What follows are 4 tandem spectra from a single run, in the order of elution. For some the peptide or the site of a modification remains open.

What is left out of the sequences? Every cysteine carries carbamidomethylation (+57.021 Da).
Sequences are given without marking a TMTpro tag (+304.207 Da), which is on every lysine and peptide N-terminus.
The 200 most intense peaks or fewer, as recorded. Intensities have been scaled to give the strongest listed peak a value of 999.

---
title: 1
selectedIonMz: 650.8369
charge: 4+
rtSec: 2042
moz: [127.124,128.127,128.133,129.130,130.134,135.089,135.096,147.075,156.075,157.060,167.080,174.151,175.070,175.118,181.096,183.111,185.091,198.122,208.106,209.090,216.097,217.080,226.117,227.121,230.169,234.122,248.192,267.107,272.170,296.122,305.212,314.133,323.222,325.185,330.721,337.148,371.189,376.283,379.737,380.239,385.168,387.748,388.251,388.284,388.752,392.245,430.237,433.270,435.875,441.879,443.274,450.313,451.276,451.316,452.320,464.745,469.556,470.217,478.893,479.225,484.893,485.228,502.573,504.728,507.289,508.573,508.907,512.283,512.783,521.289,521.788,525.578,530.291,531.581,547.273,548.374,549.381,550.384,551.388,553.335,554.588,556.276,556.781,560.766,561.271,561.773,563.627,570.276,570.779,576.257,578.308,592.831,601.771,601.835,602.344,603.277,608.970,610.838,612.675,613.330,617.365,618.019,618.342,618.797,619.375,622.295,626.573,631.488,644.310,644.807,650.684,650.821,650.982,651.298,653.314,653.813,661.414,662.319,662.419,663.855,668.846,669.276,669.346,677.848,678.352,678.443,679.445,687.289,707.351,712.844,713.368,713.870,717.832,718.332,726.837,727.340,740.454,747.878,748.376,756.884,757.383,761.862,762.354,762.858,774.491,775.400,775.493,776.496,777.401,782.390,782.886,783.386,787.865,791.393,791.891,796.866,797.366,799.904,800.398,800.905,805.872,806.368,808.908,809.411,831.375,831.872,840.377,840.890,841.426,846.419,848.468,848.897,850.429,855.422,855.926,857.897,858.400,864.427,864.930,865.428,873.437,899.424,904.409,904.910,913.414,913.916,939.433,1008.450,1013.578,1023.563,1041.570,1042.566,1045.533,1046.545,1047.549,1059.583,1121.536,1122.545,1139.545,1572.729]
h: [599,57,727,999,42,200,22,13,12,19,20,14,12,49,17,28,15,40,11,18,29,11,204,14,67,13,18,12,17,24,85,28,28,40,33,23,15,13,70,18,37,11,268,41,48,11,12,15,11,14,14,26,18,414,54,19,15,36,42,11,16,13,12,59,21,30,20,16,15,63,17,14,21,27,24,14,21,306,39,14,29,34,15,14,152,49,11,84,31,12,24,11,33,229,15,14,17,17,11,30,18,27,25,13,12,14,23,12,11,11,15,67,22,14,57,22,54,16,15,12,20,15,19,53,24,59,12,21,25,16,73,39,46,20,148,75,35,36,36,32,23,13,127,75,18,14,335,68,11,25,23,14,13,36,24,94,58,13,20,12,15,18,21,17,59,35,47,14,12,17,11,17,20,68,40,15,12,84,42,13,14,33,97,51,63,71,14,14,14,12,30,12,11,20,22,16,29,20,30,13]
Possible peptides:
1) SRSS[Phospho]HSLPSEASSQPQVK (40%)
2) SRS[Phospho]SHSLPSEASSQPQVK (35%)
3) S[Phospho]RSSHSLPSEASSQPQVK (20%)
Localization is not certain.
Organism: Homo sapiens
Identified fragments (best match):
- tag reporter, 127.124
- tag reporter, 128.127
- tag reporter, 128.133
- tag reporter, 129.130
- tag reporter, 130.134
- SS-CO internal, 147.075
- SS-H2O internal, 157.060
- PS-H2O internal, 167.080
- SS internal, 175.070
- PS internal, 185.091
- QP-CO internal, 198.122
- SQ internal, 216.097
- SE internal, 217.080
- QP internal, 226.117
- QP internal 13C, 227.121
- PSE-H2O internal, 296.122
- tag ion, 305.212
- PSE internal, 314.133
- PQV internal, 325.185
- y4-NH3^2, 379.737
- y4-NH3^2 13C, 380.239
- PSEA internal, 385.168
- y4^2, 388.251
- y4^2 13C, 388.752
- b1, 392.245
- b9^3, 441.879
- y1, 451.316
- y1 13C, 452.320
- b6-H3PO4^2, 464.745
- b5^2, 470.217
- b10^3, 484.893
- b10^3 13C, 485.228
- b6-H2O^2, 504.728
- b11^3, 508.573
- b11^3 13C, 508.907
- b7-H3PO4^2, 521.289
- b7-H3PO4^2 13C, 521.788
- y2, 550.384
- y2 13C, 551.388
- b7-H2O^2, 561.271
- b7-H2O^2 13C, 561.773
- b7^2, 570.276
- b7^2 13C, 570.779
- b9-H3PO4^2, 613.330
- b3-H2O, 617.365
- b3-NH3, 618.342
- b8^2, 618.797
- b9-H2O^2, 653.314
- b9-H2O^2 13C, 653.813
- y3-NH3, 661.414
- b9^2, 662.319
- y3-NH3 13C, 662.419
- b10-H3PO4^2, 677.848
- b10-H3PO4^2 13C, 678.352
- y3, 678.443
- y3 13C, 679.445
- b11-H3PO4^2, 713.368
- b11-H3PO4^2 13C, 713.870
- b10-H2O^2, 717.832
- b10-H2O^2 13C, 718.332
- b10^2, 726.837
- b10^2 13C, 727.340
- b12-H3PO4^2, 756.884
- b12-H3PO4^2 13C, 757.383
- b11^2, 762.354
- b11^2 13C, 762.858
- y4, 775.493
- y4 13C, 776.496
- b12-H2O^2, 796.866
- b12-H2O^2 13C, 797.366
- b13-H3PO4^2, 800.398
- b13-H3PO4^2 13C, 800.905
- b12^2, 805.872
- b12^2 13C, 806.368
- b13-H2O^2, 840.377
- b14-H3PO4^2, 864.427
- b14-H3PO4^2 13C, 864.930
- b14-H3PO4^2 13C2, 865.428
- b14-H2O^2, 904.409
- b14-H2O^2 13C, 904.910
- b14^2, 913.414
- b14^2 13C, 913.916
- b5, 939.433
- b6-H2O, 1008.450
- b7-H3PO4, 1041.570
- b7-H3PO4 13C, 1042.566
- b7-H2O, 1121.536
- b7-H2O 13C, 1122.545
- b7, 1139.545

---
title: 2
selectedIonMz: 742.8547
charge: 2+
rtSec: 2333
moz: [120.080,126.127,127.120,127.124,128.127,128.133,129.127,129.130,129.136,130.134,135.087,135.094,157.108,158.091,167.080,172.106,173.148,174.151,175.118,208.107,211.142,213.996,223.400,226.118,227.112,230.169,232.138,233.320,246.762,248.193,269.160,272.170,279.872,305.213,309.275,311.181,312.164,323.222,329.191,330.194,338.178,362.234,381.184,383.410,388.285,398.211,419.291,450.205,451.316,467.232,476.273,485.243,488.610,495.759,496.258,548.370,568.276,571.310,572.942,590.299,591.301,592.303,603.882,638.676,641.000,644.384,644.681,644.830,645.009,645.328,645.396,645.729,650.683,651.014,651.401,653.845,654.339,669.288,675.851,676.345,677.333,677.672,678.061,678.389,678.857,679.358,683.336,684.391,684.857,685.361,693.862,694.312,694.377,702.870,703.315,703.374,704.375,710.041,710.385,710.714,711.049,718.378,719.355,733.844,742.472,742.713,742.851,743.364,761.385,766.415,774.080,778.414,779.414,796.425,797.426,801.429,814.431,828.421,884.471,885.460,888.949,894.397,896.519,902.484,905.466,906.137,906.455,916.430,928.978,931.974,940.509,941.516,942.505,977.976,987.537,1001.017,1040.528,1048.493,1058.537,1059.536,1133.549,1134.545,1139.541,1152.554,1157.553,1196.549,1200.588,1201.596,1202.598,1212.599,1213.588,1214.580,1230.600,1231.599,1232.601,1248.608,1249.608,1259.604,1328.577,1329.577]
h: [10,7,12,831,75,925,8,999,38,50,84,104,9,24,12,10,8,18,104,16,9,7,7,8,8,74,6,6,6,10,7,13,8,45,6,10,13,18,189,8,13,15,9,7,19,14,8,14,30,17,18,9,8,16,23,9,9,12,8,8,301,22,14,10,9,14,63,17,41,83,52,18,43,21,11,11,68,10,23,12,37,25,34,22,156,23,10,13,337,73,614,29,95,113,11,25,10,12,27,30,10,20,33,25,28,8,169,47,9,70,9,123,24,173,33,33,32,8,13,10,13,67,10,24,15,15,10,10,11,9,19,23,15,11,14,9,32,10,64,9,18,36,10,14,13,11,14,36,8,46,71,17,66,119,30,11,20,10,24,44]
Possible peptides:
1) GNDPLTSS[Phospho]PGR (95%)
Calculated mass: 1483.6993 Da; Share of listed intensity explained: 59%; Organism: Homo sapiens
Identified fragments:
- tag reporter, 126.127
- tag reporter, 127.120
- tag reporter, 127.124
- tag reporter, 128.127
- tag reporter, 128.133
- tag reporter, 129.127
- tag reporter, 129.130
- tag reporter, 129.136
- tag reporter, 130.134
- y1-H2O, 157.108
- y1-NH3, 158.091
- y1, 175.118
- y2, 232.138
- tag ion, 305.213
- y3-H2O, 311.181
- y3-NH3, 312.164
- y3, 329.191
- y3 13C, 330.194
- b1, 362.234
- y4-H3PO4, 398.211
- b2, 476.273
- y5-H3PO4, 485.243
- b3, 591.301
- b3 13C, 592.303
- precursor-H3PO4^2, 693.862
- precursor-H2O^2, 733.844
- precursor^2, 742.851
- y8-H3PO4, 796.425
- y8-H3PO4 13C, 797.426
- b5, 801.429
- b6-H2O, 884.471
- b6-NH3, 885.460
- y8, 894.397
- b6, 902.484
- b8-H3PO4, 1058.537
- b8-H3PO4 13C, 1059.536
- b10-H3PO4, 1212.599

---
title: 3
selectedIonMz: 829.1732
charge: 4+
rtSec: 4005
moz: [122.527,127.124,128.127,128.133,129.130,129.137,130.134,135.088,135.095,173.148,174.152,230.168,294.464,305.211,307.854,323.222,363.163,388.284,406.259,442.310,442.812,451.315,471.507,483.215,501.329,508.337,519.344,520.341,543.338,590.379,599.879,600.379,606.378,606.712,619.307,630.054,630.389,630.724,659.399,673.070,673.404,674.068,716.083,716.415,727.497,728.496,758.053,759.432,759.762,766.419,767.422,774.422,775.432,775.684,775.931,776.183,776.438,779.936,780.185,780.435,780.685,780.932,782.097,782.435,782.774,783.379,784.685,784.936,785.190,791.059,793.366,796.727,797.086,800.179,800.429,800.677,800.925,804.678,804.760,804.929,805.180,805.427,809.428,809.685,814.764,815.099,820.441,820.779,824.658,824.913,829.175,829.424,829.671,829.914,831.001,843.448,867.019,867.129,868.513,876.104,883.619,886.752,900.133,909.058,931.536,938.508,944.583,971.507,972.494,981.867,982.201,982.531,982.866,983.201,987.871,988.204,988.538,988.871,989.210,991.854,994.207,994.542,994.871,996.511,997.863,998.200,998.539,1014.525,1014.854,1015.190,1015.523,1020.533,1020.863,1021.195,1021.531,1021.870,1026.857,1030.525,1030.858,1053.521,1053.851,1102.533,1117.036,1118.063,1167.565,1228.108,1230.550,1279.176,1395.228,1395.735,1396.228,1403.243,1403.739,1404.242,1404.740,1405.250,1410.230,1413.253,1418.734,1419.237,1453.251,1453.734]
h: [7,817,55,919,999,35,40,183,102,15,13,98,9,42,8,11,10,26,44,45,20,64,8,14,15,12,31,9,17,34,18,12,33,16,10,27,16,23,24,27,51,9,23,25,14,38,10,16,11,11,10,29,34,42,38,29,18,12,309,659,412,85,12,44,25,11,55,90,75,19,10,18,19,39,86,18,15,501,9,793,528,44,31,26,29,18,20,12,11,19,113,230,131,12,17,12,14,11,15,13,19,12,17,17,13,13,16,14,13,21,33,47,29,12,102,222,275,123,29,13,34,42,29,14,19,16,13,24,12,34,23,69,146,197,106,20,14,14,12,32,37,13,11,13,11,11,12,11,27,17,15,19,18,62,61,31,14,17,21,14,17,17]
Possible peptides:
1) TIAS[Phospho]DS[Phospho]EEEAGKELSDKK (99%)
Calculated mass: 3312.6885 Da; Share of listed intensity explained: 53%; Organism: Homo sapiens
Identified fragments:
- tag reporter, 127.124
- tag reporter, 128.127
- tag reporter, 128.133
- tag reporter, 129.130
- tag reporter, 129.137
- tag reporter, 130.134
- tag ion, 305.211
- b1, 406.259
- y2^2, 442.310
- y2^2 13C, 442.812
- y1, 451.315
- b2-H2O, 501.329
- b2, 519.344
- y4^2, 543.338
- b3, 590.379
- y5^2, 599.879
- y5^2 13C, 600.379
- y8^3, 606.378
- y8^3 13C, 606.712
- y9^3, 630.054
- y9^3 13C, 630.389
- y9^3 13C2, 630.724
- b4-H3PO4, 659.399
- y10^3, 673.070
- y10^3 13C, 673.404
- y11^3, 716.083
- y11^3 13C, 716.415
- b5-H3PO4, 774.422
- precursor-H3PO4^4, 804.678
- precursor-H3PO4^4 13C, 804.929
- precursor-H3PO4^4 13C2, 805.180
- precursor-H3PO4^4 13C3, 805.427
- y13^3, 814.764
- y13^3 13C, 815.099
- precursor-H2O^4, 824.658
- precursor-NH3^4, 824.913
- precursor^4, 829.175
- precursor^4 13C, 829.424
- precursor^4 13C2, 829.671
- y2, 883.619
- y8^2, 909.058
- y9^2, 944.583
- y14^2, 1279.176

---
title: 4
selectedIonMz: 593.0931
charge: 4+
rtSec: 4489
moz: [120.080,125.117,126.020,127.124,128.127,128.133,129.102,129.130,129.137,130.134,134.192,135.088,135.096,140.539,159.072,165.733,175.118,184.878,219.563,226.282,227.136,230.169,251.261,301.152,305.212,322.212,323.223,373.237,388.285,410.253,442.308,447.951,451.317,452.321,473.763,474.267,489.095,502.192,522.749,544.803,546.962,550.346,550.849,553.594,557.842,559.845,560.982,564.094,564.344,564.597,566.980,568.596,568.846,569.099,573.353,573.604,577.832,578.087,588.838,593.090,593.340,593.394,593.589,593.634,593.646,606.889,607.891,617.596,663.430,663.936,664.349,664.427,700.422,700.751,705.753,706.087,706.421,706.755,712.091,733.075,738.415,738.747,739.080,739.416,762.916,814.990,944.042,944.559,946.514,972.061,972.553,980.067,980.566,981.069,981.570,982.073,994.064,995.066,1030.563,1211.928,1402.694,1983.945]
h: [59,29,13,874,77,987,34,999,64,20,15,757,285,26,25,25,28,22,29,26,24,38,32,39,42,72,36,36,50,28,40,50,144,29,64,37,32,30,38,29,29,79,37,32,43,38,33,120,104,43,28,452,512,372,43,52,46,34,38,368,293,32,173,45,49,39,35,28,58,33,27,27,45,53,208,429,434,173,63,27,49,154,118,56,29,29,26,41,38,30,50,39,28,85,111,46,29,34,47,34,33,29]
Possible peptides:
1) RIS[Phospho]TSDILSEKK (95%)
Calculated mass: 2368.3549 Da; Share of listed intensity explained: 54%; Organism: Homo sapiens
Identified fragments:
- tag reporter, 127.124
- tag reporter, 128.127
- tag reporter, 128.133
- tag reporter, 129.130
- tag reporter, 129.137
- tag reporter, 130.134
- tag ion, 305.212
- b3-H3PO4^2, 322.212
- y2^2, 442.308
- y1, 451.317
- y1 13C, 452.321
- b6-H3PO4^2, 473.763
- b6-H3PO4^2 13C, 474.267
- b6^2, 522.749
- y4^2, 550.346
- y4^2 13C, 550.849
- precursor-H3PO4^4, 568.596
- precursor-H3PO4^4 13C, 568.846
- precursor-H3PO4^4 13C2, 569.099
- precursor-NH3^4, 588.838
- precursor^4, 593.090
- precursor^4 13C, 593.340
- precursor^4 13C2, 593.589
- y5^2, 606.889
- y6^2, 663.430
- y6^2 13C, 663.936
- y9^2, 814.990
- b6-H3PO4, 946.514

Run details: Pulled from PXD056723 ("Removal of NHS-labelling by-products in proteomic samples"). Species listed for the study: Homo sapiens and Bos taurus. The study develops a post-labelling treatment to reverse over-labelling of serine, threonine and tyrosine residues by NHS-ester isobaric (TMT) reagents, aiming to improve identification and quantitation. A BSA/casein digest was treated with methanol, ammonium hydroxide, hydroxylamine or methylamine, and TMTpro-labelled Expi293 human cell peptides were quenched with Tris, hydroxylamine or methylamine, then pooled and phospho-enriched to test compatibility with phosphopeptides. The digesting enzyme was trypsin. Instrument: Orbitrap Ascend (fragmentation by HCD).